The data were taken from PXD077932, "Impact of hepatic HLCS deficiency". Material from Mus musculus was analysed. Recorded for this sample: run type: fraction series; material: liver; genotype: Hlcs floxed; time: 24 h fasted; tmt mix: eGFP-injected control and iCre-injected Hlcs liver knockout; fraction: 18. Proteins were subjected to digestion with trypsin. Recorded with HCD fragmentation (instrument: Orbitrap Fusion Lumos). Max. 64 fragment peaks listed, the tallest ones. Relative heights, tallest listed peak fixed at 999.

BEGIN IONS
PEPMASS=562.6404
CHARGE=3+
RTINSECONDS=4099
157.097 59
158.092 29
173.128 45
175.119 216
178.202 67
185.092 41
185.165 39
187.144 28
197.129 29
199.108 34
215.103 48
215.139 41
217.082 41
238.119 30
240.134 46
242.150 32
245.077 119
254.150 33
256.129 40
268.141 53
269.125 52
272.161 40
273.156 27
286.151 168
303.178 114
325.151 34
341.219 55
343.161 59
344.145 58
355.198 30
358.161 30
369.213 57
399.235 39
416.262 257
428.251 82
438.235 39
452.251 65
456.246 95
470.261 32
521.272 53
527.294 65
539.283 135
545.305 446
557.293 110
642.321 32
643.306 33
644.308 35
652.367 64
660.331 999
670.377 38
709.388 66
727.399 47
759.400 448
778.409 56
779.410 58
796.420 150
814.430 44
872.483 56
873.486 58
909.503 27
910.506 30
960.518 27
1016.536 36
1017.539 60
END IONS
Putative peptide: SPTGLTLGSLVDEIQR (0.99)
PTMs: none
Monoisotopic mass: 1684.8996 Da
Precursor mass error: -0.1 ppm
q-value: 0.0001
Order taken from the database: S1-P2, T3-G4
Fragment matches:
mz,ion
175.119,y1
303.178,y2
416.262,y3
545.305,y4
273.156,y4^2
660.331,y5
759.400,y6
872.483,y7
1016.536,y9
185.092,b2
343.161,b4
456.246,b5
557.293,b6
670.377,b7
727.399,b8
814.430,b9
158.092,y1-NH3
286.151,y2-NH3
399.235,y3-NH3
527.294,y4-H2O
642.321,y5-H2O
643.306,y5-NH3
325.151,b4-H2O
438.235,b5-H2O
539.283,b6-H2O
652.367,b7-H2O
709.388,b8-H2O
796.420,b9-H2O
909.503,b10-H2O
157.097,a2
428.251,a5
187.144,int. LT-CO
197.129,int. LT-H2O
199.108,int. PT
215.103,int. VD
215.139,int. LT
217.082,int. DE-CO
238.119,int. PTG-H2O
242.150,int. IQ
245.077,int. DE
254.150,int. TGL-H2O
256.129,int. PTG
272.161,int. TGL
344.145,int. VDE
358.161,int. DEI
369.213,int. PTGL
470.261,int. PTGLT
873.486,y7 M+1
910.506,b10-H2O M+1